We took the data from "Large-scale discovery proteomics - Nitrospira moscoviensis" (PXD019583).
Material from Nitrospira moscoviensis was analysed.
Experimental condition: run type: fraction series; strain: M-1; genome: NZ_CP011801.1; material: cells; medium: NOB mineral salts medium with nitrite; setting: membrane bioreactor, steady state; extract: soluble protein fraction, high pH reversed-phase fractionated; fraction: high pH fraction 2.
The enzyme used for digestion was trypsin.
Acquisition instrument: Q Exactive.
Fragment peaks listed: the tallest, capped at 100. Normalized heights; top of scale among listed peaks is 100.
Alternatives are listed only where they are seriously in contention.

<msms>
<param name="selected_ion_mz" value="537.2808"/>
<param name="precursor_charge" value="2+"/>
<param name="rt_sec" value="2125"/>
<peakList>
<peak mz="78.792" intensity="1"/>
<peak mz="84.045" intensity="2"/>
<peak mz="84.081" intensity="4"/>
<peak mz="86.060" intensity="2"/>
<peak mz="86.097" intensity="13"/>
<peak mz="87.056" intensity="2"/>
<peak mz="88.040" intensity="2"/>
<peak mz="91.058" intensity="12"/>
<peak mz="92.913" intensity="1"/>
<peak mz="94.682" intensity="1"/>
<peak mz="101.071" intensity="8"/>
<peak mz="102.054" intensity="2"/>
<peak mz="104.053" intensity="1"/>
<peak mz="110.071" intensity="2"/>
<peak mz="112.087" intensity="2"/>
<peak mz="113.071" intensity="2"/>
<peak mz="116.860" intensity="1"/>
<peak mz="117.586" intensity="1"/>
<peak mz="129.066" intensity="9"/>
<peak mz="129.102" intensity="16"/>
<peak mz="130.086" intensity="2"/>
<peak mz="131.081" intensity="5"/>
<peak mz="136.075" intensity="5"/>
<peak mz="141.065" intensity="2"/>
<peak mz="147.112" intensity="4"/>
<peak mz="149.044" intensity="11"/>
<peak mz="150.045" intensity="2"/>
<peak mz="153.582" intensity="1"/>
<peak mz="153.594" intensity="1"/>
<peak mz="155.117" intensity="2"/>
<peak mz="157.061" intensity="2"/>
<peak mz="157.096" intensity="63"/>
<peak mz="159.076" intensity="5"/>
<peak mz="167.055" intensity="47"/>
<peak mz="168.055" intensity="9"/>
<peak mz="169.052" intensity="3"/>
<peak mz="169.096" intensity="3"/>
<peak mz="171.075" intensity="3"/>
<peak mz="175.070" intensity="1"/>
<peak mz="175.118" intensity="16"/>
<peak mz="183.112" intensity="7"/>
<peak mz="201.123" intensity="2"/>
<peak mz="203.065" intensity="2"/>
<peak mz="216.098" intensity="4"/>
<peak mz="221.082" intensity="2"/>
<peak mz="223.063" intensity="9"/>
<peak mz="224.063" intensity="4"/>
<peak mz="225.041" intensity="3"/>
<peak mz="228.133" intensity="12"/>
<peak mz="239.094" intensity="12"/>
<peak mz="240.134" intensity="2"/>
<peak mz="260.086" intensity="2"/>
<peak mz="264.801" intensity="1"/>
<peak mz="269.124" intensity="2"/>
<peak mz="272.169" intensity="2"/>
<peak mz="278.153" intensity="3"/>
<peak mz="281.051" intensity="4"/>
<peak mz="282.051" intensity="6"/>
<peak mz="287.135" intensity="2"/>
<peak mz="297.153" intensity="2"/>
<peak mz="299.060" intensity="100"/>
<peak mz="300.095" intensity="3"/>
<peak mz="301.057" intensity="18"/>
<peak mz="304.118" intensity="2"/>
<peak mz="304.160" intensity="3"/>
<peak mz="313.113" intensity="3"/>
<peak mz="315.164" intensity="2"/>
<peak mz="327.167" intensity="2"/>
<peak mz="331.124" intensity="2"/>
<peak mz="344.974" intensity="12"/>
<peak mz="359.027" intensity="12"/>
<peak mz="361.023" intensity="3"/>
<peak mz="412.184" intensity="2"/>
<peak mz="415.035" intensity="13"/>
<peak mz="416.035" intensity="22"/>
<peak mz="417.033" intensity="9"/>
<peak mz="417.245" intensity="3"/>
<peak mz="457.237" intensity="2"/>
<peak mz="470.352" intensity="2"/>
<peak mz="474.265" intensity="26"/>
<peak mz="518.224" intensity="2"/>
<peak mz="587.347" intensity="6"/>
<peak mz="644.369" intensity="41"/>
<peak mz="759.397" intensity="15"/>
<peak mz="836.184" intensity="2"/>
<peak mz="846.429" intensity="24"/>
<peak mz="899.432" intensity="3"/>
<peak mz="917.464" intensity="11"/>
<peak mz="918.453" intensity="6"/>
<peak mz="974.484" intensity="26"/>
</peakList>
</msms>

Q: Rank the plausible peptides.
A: VGASDGLGLER - confident

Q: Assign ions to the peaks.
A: 175.118: y1 | 304.160: y2 | 417.245: y3 | 474.265: y4 | 587.347: y5 | 644.369: y6 | 759.397: y7 | 846.429: y8 | 917.464: y9 | 974.484: y10 | 157.096: b2 | 228.133: b3 | 315.164: b4 | 287.135: y2-17 | 457.237: y4-17 | 297.153: b4-18 | 412.184: b5-18 | 129.102: a2 | 216.098: internal-GAS | 260.086: internal-SDG | 331.124: internal-GASD | 84.045: immonium E-18 | 86.097: immonium L/I | 88.040: immonium D | 102.054: immonium E | 112.087: immonium R-17

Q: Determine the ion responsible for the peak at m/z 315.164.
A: The peak at m/z 315.164 comes from b4, that is, the first 4 residues (VGAS), charge 1+.

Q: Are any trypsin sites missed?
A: No site was missed.

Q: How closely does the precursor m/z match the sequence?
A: Against the calculated m/z of 537.2829, the error is -3.9 ppm.

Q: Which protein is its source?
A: Soluble pyridine nucleotide transhydrogenase (sthA, A0A0K2G993), residues 270 to 280.